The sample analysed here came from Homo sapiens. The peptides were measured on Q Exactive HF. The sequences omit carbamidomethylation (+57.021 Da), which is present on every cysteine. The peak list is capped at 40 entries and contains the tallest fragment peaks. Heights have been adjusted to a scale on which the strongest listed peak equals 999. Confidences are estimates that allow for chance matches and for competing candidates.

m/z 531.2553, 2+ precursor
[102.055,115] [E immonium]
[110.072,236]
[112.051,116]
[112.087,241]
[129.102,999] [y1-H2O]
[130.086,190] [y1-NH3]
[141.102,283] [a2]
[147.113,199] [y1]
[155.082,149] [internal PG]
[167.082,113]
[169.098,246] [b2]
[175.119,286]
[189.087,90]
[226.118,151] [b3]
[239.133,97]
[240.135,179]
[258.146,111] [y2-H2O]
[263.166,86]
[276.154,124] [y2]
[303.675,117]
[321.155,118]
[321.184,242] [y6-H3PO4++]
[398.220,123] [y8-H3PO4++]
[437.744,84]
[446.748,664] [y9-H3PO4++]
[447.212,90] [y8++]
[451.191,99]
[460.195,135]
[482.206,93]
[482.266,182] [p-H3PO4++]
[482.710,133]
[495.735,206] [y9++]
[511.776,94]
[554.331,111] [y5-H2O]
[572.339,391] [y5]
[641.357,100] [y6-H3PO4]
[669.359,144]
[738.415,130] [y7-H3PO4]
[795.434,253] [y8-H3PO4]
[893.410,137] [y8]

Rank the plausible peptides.
APGPS(ph)PAKEK (confidence 99%)

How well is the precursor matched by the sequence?
The computed m/z is 531.2550; the error is therefore +0.6 ppm.

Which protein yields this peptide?
Ubiquitin carboxyl-terminal hydrolase 42 (USP42, Q9H9J4), residues 932 to 941.

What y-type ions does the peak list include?
y1, y2, y5, y8 and y9.

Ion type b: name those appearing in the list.
b2 and b3.